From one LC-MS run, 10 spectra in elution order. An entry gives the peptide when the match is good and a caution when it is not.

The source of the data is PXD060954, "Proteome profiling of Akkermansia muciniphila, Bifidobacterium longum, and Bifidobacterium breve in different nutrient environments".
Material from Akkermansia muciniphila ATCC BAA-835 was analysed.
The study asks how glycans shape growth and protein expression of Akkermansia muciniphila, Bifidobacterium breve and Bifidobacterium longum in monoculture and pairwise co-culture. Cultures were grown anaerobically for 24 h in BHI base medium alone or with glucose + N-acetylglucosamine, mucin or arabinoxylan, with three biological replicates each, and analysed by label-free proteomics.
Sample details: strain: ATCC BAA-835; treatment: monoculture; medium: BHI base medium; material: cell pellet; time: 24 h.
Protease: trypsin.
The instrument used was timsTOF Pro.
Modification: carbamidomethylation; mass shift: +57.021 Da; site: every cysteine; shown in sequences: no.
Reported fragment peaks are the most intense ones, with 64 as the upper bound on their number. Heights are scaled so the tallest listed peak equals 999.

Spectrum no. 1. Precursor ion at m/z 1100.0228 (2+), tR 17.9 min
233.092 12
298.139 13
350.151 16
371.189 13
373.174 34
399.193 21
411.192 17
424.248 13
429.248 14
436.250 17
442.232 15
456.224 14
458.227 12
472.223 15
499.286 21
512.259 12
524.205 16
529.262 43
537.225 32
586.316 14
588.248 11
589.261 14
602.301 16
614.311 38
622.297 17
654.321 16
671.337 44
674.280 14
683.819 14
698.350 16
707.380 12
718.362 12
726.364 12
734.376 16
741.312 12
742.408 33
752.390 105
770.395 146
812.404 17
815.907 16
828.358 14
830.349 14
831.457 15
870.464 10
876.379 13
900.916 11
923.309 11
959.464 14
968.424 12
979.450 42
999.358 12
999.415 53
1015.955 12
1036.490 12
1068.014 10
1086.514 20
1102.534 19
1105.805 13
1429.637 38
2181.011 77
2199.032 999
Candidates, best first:
* GIAGTVDGVPYAVGNSGFM[+15.9949]QDK: 0.90
Backbone bonds with an ion: 9 of 21
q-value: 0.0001
Protein: Heavy metal translocating P-type ATPase (Amuc_0876, B2UQH4)
Peak labels:
233.092 12 n/a
298.139 13 n/a
350.151 16 n/a
371.189 13 internal VDGV
373.174 34 y3-NH3
399.193 21 n/a
411.192 17 n/a
424.248 13 n/a
429.248 14 n/a
436.250 17 n/a
442.232 15 n/a
456.224 14 n/a
458.227 12 n/a
472.223 15 n/a
499.286 21 b6
512.259 12 n/a
524.205 16 n/a
529.262 43 n/a
537.225 32 y4
586.316 14 a7
588.248 11 n/a
589.261 14 n/a
602.301 16 n/a
614.311 38 b7
622.297 17 n/a
654.321 16 n/a
671.337 44 b8
674.280 14 n/a
683.819 14 n/a
698.350 16 n/a
707.380 12 n/a
718.362 12 n/a
726.364 12 n/a
734.376 16 n/a
741.312 12 y6
742.408 33 a9
752.390 105 b9-H2O
770.395 146 b9
812.404 17 n/a
815.907 16 n/a
828.358 14 y7
830.349 14 n/a
831.457 15 n/a
870.464 10 n/a
876.379 13 n/a
900.916 11 n/a
923.309 11 n/a
959.464 14 n/a
968.424 12 n/a
979.450 42 y19 2+
999.358 12 n/a
999.415 53 y9
1015.955 12 n/a
1036.490 12 n/a
1068.014 10 precursor-CH4SO 2+
1086.514 20 n/a
1102.534 19 n/a
1105.805 13 n/a
1429.637 38 y13
2181.011 77 n/a
2199.032 999 precursor

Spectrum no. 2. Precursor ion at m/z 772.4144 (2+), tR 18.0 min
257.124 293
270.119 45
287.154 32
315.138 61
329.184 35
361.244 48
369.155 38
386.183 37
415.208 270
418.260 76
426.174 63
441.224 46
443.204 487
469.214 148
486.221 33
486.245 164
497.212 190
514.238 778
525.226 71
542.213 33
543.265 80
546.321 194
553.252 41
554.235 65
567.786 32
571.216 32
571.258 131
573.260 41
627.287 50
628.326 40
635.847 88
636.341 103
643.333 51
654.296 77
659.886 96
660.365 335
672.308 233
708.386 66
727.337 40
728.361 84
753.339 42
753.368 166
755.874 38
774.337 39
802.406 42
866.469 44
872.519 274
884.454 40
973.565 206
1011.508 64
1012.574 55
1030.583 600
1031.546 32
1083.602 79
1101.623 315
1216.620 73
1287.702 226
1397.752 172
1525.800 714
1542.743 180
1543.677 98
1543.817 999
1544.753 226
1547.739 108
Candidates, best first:
* AGQWAGTVLNGAGTLK: 0.99
Backbone bonds with an ion: 10 of 15
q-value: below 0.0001
Protein: Outer membrane autotransporter barrel domain protein (Amuc_1283, B2URM3)
Peak labels:
257.124 293 b3
270.119 45 n/a
287.154 32 n/a
315.138 61 n/a
329.184 35 n/a
361.244 48 y3
369.155 38 n/a
386.183 37 internal QWA
415.208 270 a4
418.260 76 y4
426.174 63 b4-NH3
441.224 46 n/a
443.204 487 b4
469.214 148 n/a
486.221 33 n/a
486.245 164 a5
497.212 190 b5-NH3
514.238 778 b5
525.226 71 n/a
542.213 33 n/a
543.265 80 a6
546.321 194 y6
553.252 41 b6-H2O
554.235 65 b6-NH3
567.786 32 n/a
571.216 32 n/a
571.258 131 b6
573.260 41 n/a
627.287 50 n/a
628.326 40 n/a
635.847 88 y13-NH3 2+
636.341 103 n/a
643.333 51 y7-NH3
654.296 77 b7-H2O
659.886 96 n/a
660.365 335 y7
672.308 233 b7
708.386 66 y14 2+
727.337 40 n/a
728.361 84 n/a
753.339 42 n/a
753.368 166 b8-H2O
755.874 38 n/a
774.337 39 n/a
802.406 42 n/a
866.469 44 n/a
872.519 274 y9
884.454 40 b9
973.565 206 y10
1011.508 64 n/a
1012.574 55 y11-H2O
1030.583 600 y11
1031.546 32 n/a
1083.602 79 y12-H2O
1101.623 315 y12
1216.620 73 n/a
1287.702 226 y13
1397.752 172 y14-H2O
1525.800 714 n/a
1542.743 180 n/a
1543.677 98 n/a
1543.817 999 precursor
1544.753 226 n/a
1547.739 108 n/a

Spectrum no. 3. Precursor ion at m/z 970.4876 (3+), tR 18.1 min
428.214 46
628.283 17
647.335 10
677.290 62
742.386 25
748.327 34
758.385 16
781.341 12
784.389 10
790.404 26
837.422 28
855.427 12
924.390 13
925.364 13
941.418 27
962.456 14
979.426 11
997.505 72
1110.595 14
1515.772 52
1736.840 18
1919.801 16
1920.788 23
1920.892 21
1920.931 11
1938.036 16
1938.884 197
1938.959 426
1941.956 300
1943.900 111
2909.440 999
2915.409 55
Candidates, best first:
* ELPRPVCGLEQDPSLSLYAHTDGNLK: 0.60
Peak labels:
428.214 46 y8 2+
628.283 17 n/a
647.335 10 y6
677.290 62 n/a
742.386 25 n/a
748.327 34 n/a
758.385 16 y14 2+
781.341 12 n/a
784.389 10 y7
790.404 26 n/a
837.422 28 y8-H2O
855.427 12 y8
924.390 13 n/a
925.364 13 n/a
941.418 27 n/a
962.456 14 n/a
979.426 11 n/a
997.505 72 n/a
1110.595 14 n/a
1515.772 52 y14
1736.840 18 n/a
1919.801 16 n/a
1920.788 23 n/a
1920.892 21 n/a
1920.931 11 n/a
1938.036 16 n/a
1938.884 197 n/a
1938.959 426 n/a
1941.956 300 n/a
1943.900 111 n/a
2909.440 999 precursor
2915.409 55 n/a

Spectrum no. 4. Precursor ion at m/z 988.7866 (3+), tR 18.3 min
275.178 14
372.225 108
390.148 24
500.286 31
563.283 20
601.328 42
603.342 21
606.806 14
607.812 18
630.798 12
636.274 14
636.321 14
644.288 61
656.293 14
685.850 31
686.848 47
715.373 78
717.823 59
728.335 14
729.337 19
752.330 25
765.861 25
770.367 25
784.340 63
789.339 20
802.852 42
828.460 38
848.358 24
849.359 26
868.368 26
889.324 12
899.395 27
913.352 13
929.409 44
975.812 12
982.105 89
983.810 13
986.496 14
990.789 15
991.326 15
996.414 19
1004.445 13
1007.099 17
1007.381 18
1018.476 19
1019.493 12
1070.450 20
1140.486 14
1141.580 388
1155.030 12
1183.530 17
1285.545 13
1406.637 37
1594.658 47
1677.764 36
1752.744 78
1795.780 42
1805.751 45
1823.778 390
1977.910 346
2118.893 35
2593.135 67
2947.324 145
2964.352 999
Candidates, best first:
* DYAHIGASNPNFFCTGAPSEINTGAPAGK: 0.99
Backbone bonds with an ion: 15 of 28
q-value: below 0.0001
Protein: Nickel-dependent hydrogenase large subunit (Amuc_2129, B2UPR0)
Peak labels:
275.178 14 n/a
372.225 108 y4
390.148 24 n/a
500.286 31 y6
563.283 20 n/a
601.328 42 y7
603.342 21 n/a
606.806 14 y13 2+
607.812 18 n/a
630.798 12 n/a
636.274 14 n/a
636.321 14 n/a
644.288 61 b12 2+
656.293 14 n/a
685.850 31 y15 2+
686.848 47 n/a
715.373 78 y8
717.823 59 b13 2+
728.335 14 b7
729.337 19 n/a
752.330 25 n/a
765.861 25 y16 2+
770.367 25 n/a
784.340 63 n/a
789.339 20 b14-NH3 2+
802.852 42 n/a
828.460 38 y9
848.358 24 b15 2+
849.359 26 n/a
868.368 26 b16-NH3 2+
889.324 12 n/a
899.395 27 n/a
913.352 13 n/a
929.409 44 b9
975.812 12 n/a
982.105 89 n/a
983.810 13 n/a
986.496 14 n/a
990.789 15 n/a
991.326 15 n/a
996.414 19 n/a
1004.445 13 b19 2+
1007.099 17 n/a
1007.381 18 n/a
1018.476 19 y20 2+
1019.493 12 n/a
1070.450 20 n/a
1140.486 14 b11
1141.580 388 y12
1155.030 12 n/a
1183.530 17 n/a
1285.545 13 n/a
1406.637 37 n/a
1594.658 47 b14
1677.764 36 y17
1752.744 78 b16
1795.780 42 a17
1805.751 45 b17-H2O
1823.778 390 b17
1977.910 346 n/a
2118.893 35 b20-H2O
2593.135 67 b25
2947.324 145 n/a
2964.352 999 precursor

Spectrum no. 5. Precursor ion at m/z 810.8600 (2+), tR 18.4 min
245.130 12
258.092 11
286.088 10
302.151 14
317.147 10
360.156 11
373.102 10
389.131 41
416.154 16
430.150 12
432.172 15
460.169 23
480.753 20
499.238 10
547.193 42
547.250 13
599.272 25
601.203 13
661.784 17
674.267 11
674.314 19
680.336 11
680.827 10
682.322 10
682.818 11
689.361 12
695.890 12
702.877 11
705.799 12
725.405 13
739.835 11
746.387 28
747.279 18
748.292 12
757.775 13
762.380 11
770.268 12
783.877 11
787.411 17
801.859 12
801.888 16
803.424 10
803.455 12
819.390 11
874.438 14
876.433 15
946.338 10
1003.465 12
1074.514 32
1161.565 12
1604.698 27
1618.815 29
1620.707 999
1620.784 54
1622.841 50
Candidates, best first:
* CPMASAEQAWNDLK: 0.90
Backbone bonds with an ion: 7 of 13
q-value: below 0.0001
Protein: NADH-quinone oxidoreductase subunit J (Amuc_1608, B2ULY4)
Peak labels:
245.130 12 n/a
258.092 11 b2
286.088 10 n/a
302.151 14 n/a
317.147 10 n/a
360.156 11 n/a
373.102 10 n/a
389.131 41 b3
416.154 16 n/a
430.150 12 n/a
432.172 15 a4
460.169 23 b4
480.753 20 n/a
499.238 10 n/a
547.193 42 b5
547.250 13 n/a
599.272 25 n/a
601.203 13 n/a
661.784 17 n/a
674.267 11 n/a
674.314 19 n/a
680.336 11 n/a
680.827 10 n/a
682.322 10 y12 2+
682.818 11 y12 2+ 13C
689.361 12 n/a
695.890 12 n/a
702.877 11 n/a
705.799 12 n/a
725.405 13 n/a
739.835 11 n/a
746.387 28 y6
747.279 18 b7
748.292 12 n/a
757.775 13 n/a
762.380 11 n/a
770.268 12 n/a
783.877 11 n/a
787.411 17 n/a
801.859 12 precursor-H2O 2+
801.888 16 n/a
803.424 10 n/a
803.455 12 n/a
819.390 11 n/a
874.438 14 y7
876.433 15 n/a
946.338 10 n/a
1003.465 12 y8
1074.514 32 y9
1161.565 12 y10
1604.698 27 n/a
1618.815 29 n/a
1620.707 999 precursor
1620.784 54 n/a
1622.841 50 n/a

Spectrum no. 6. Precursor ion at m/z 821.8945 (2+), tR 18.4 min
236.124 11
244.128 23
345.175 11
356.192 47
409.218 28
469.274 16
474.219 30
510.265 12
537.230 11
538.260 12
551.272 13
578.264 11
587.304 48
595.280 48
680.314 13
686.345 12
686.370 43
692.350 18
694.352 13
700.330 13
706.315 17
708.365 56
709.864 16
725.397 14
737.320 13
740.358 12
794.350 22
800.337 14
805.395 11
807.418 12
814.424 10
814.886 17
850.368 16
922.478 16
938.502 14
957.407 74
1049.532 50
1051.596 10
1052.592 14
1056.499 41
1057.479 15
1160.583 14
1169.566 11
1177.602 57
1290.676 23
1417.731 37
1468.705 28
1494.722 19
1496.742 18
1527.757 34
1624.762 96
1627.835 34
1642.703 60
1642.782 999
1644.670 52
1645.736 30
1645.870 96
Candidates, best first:
* DKTEIVYNGDWFR: 0.90
Backbone bonds with an ion: 8 of 12
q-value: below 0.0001
Protein: Tyrosine--tRNA ligase (Amuc_0140, B2ULU0)
Peak labels:
236.124 11 n/a
244.128 23 b2
345.175 11 b3
356.192 47 n/a
409.218 28 n/a
469.274 16 n/a
474.219 30 b4
510.265 12 n/a
537.230 11 n/a
538.260 12 n/a
551.272 13 n/a
578.264 11 n/a
587.304 48 b5
595.280 48 n/a
680.314 13 y5
686.345 12 n/a
686.370 43 b6
692.350 18 n/a
694.352 13 n/a
700.330 13 y11 2+
706.315 17 n/a
708.365 56 n/a
709.864 16 n/a
725.397 14 n/a
737.320 13 n/a
740.358 12 n/a
794.350 22 y6
800.337 14 n/a
805.395 11 n/a
807.418 12 n/a
814.424 10 n/a
814.886 17 n/a
850.368 16 n/a
922.478 16 n/a
938.502 14 n/a
957.407 74 y7
1049.532 50 n/a
1051.596 10 n/a
1052.592 14 n/a
1056.499 41 y8
1057.479 15 n/a
1160.583 14 n/a
1169.566 11 y9
1177.602 57 n/a
1290.676 23 n/a
1417.731 37 n/a
1468.705 28 n/a
1494.722 19 n/a
1496.742 18 n/a
1527.757 34 y12
1624.762 96 n/a
1627.835 34 n/a
1642.703 60 n/a
1642.782 999 precursor
1644.670 52 n/a
1645.736 30 n/a
1645.870 96 n/a

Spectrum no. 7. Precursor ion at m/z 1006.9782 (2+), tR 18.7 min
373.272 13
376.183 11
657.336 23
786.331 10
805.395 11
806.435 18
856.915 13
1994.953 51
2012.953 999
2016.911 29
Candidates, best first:
* WNKLDFACGDMNTSIIK: 0.60
Peak labels:
373.272 13 n/a
376.183 11 n/a
657.336 23 b5
786.331 10 n/a
805.395 11 n/a
806.435 18 y7
856.915 13 y15 2+
1994.953 51 n/a
2012.953 999 precursor
2016.911 29 n/a

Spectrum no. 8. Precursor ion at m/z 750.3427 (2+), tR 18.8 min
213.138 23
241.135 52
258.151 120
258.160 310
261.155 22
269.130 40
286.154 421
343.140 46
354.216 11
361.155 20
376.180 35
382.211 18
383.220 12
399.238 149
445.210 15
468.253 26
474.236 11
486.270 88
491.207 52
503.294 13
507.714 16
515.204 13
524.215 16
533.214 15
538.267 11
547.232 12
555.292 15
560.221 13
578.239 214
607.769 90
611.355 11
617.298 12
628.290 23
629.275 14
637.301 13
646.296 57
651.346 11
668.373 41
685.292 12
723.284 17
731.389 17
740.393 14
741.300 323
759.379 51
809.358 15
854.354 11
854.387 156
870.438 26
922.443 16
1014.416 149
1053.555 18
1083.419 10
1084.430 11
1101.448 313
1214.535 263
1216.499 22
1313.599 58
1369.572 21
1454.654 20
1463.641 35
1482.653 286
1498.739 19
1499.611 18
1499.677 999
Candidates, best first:
* WVISCIYSDDGGK: 0.99
Backbone bonds with an ion: 10 of 12
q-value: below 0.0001
Protein: exo-alpha-sialidase (Amuc_0625, B2UPI5)
Peak labels:
213.138 23 n/a
241.135 52 n/a
258.151 120 n/a
258.160 310 a2
261.155 22 y3
269.130 40 n/a
286.154 421 b2
343.140 46 internal ISC-H2O
354.216 11 n/a
361.155 20 internal ISC
376.180 35 y4
382.211 18 n/a
383.220 12 n/a
399.238 149 b3
445.210 15 n/a
468.253 26 b4-H2O
474.236 11 internal ISCI
486.270 88 b4
491.207 52 y5
503.294 13 n/a
507.714 16 y9 2+
515.204 13 n/a
524.215 16 internal SCIY
533.214 15 n/a
538.267 11 n/a
547.232 12 n/a
555.292 15 n/a
560.221 13 n/a
578.239 214 y6
607.769 90 y11 2+
611.355 11 n/a
617.298 12 n/a
628.290 23 b5-H2O
629.275 14 n/a
637.301 13 n/a
646.296 57 b5
651.346 11 n/a
668.373 41 n/a
685.292 12 n/a
723.284 17 y7-H2O
731.389 17 a6
740.393 14 n/a
741.300 323 y7
759.379 51 b6
809.358 15 n/a
854.354 11 n/a
854.387 156 y8
870.438 26 n/a
922.443 16 b7
1014.416 149 y9
1053.555 18 n/a
1083.419 10 n/a
1084.430 11 y10-NH3
1101.448 313 y10
1214.535 263 y11
1216.499 22 n/a
1313.599 58 y12
1369.572 21 n/a
1454.654 20 n/a
1463.641 35 n/a
1482.653 286 n/a
1498.739 19 n/a
1499.611 18 n/a
1499.677 999 precursor

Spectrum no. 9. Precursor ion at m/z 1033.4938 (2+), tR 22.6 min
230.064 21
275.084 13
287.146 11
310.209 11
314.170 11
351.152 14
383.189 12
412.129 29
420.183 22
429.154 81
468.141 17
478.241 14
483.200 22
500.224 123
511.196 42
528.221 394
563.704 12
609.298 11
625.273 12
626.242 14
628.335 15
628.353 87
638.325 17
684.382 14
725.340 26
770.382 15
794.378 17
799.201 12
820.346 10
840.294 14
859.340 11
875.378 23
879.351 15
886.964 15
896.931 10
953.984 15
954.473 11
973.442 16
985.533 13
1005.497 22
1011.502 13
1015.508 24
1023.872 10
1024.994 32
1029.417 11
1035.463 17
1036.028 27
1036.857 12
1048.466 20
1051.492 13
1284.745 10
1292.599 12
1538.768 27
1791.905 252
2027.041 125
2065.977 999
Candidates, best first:
* CNPGVPVFSSETYPGWLR: 0.90
Backbone bonds with an ion: 5 of 17
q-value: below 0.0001
Protein: Beta-galactosidase (Amuc_0771, B2UQ71)
Peak labels:
230.064 21 n/a
275.084 13 b2
287.146 11 n/a
310.209 11 n/a
314.170 11 n/a
351.152 14 n/a
383.189 12 n/a
412.129 29 b4-NH3
420.183 22 n/a
429.154 81 b4
468.141 17 n/a
478.241 14 n/a
483.200 22 n/a
500.224 123 a5
511.196 42 b5-NH3
528.221 394 b5
563.704 12 n/a
609.298 11 n/a
625.273 12 b6
626.242 14 n/a
628.335 15 n/a
628.353 87 y5
638.325 17 n/a
684.382 14 n/a
725.340 26 n/a
770.382 15 n/a
794.378 17 n/a
799.201 12 n/a
820.346 10 n/a
840.294 14 n/a
859.340 11 n/a
875.378 23 n/a
879.351 15 n/a
886.964 15 n/a
896.931 10 n/a
953.984 15 n/a
954.473 11 n/a
973.442 16 n/a
985.533 13 n/a
1005.497 22 n/a
1011.502 13 n/a
1015.508 24 n/a
1023.872 10 n/a
1024.994 32 precursor-NH3 2+
1029.417 11 n/a
1035.463 17 n/a
1036.028 27 n/a
1036.857 12 n/a
1048.466 20 n/a
1051.492 13 n/a
1284.745 10 n/a
1292.599 12 n/a
1538.768 27 y13
1791.905 252 y16
2027.041 125 n/a
2065.977 999 precursor

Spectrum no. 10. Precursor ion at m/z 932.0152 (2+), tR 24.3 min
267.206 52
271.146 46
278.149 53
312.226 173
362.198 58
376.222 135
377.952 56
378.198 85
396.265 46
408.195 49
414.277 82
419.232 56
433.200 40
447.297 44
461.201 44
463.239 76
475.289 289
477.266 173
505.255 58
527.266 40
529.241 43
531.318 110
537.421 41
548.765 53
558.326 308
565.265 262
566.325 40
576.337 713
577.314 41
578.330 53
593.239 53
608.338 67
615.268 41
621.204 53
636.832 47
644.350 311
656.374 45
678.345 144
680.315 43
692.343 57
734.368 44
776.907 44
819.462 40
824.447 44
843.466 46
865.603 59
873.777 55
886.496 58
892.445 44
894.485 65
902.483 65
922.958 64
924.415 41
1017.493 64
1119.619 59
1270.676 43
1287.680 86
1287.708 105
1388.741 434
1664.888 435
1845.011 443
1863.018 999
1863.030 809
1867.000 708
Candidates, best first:
* VVIYTPANLTLLGTMEK: 0.90
Backbone bonds with an ion: 7 of 16
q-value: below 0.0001
Protein: Serine/threonine protein kinase (Amuc_0196, B2UM91)
Peak labels:
267.206 52 n/a
271.146 46 n/a
278.149 53 n/a
312.226 173 b3
362.198 58 n/a
376.222 135 internal VIY
377.952 56 n/a
378.198 85 internal IYT
396.265 46 n/a
408.195 49 n/a
414.277 82 n/a
419.232 56 n/a
433.200 40 n/a
447.297 44 a4
461.201 44 n/a
463.239 76 n/a
475.289 289 b4
477.266 173 internal VIYT
505.255 58 n/a
527.266 40 n/a
529.241 43 n/a
531.318 110 n/a
537.421 41 n/a
548.765 53 n/a
558.326 308 b5-H2O
565.265 262 y5
566.325 40 n/a
576.337 713 b5
577.314 41 n/a
578.330 53 n/a
593.239 53 n/a
608.338 67 n/a
615.268 41 n/a
621.204 53 n/a
636.832 47 n/a
644.350 311 y12 2+
656.374 45 n/a
678.345 144 y6
680.315 43 n/a
692.343 57 n/a
734.368 44 n/a
776.907 44 n/a
819.462 40 n/a
824.447 44 y15-NH3 2+
843.466 46 n/a
865.603 59 n/a
873.777 55 n/a
886.496 58 n/a
892.445 44 n/a
894.485 65 n/a
902.483 65 n/a
922.958 64 n/a
924.415 41 n/a
1017.493 64 n/a
1119.619 59 y10
1270.676 43 y12-NH3
1287.680 86 n/a
1287.708 105 y12
1388.741 434 y13
1664.888 435 y15
1845.011 443 n/a
1863.018 999 precursor
1863.030 809 n/a
1867.000 708 n/a